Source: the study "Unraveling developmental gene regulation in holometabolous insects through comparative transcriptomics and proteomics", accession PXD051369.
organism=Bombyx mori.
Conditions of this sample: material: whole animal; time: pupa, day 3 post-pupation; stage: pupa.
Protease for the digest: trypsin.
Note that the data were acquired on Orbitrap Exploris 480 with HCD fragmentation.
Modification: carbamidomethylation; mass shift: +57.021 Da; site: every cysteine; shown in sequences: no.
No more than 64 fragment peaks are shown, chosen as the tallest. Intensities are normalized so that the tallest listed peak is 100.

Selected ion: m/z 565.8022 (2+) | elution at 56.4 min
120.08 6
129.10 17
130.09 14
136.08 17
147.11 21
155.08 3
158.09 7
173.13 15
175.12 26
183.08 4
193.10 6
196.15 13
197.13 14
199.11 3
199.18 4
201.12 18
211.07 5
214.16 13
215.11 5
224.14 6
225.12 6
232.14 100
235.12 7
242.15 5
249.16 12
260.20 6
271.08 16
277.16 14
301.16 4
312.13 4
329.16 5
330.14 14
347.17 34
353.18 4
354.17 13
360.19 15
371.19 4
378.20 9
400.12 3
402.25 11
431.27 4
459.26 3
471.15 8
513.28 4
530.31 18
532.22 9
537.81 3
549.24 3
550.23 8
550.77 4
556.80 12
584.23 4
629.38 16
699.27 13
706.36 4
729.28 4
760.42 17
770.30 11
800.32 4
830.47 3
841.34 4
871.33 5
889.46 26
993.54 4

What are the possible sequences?
* QLEMVQGAVR (99%)

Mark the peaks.
889.46 y8; 175.12 y1; 530.31 y5; 760.42 y7; 629.38 y6; 354.17 b3-NH3; 214.16 a2; 556.80 p-H2O++; 402.25 y4; 158.09 y1-NH3; 224.14 b2-H2O; 225.12 b2-NH3; 242.15 b2; 513.28 y5-NH3; 353.18 b3-H2O; 371.19 b3

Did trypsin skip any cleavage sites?
Zero missed sites.

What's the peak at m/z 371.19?
It is b3 at m/z 371.19: the first 3 residues (QLE), charge 1+.